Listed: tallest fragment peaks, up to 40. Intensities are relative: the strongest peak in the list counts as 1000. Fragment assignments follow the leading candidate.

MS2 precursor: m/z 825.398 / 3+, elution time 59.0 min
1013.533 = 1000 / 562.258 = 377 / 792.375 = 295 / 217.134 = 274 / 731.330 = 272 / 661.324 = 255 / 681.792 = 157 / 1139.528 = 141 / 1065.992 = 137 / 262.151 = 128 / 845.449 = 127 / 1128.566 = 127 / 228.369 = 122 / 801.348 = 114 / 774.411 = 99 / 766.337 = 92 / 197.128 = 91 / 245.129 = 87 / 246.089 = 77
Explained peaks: 262.151 y2 +SR, 562.258 y6, 661.324 y7 +V, 774.411 y8 +L, 845.449 y9 +A, 1013.533 y11 +PA, 1128.566 y12 +D, 1065.992 y20(2+), 1139.528 y21(2+) +F, 792.375 y22(3+) +P, 197.128 b2 +VP, 731.330 b12(2+), 217.134 internal-PF-28, 245.129 internal-PF
Putative peptide: VPFGENVFTW(+31.99)HDPAALVGGGESR, outside chance, 35%
Observed mass: 2473.172 Da

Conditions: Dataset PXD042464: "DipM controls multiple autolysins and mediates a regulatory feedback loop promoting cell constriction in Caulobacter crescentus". Organism: Caulobacter vibrioides. Sample conditions: strain: NA1000 derivative; material: cells; extract: anti-FLAG co-immunoprecipitation after formaldehyde crosslinking. The peptides come from proteins digested with trypsin. Acquisition: HCD on Q Exactive Plus.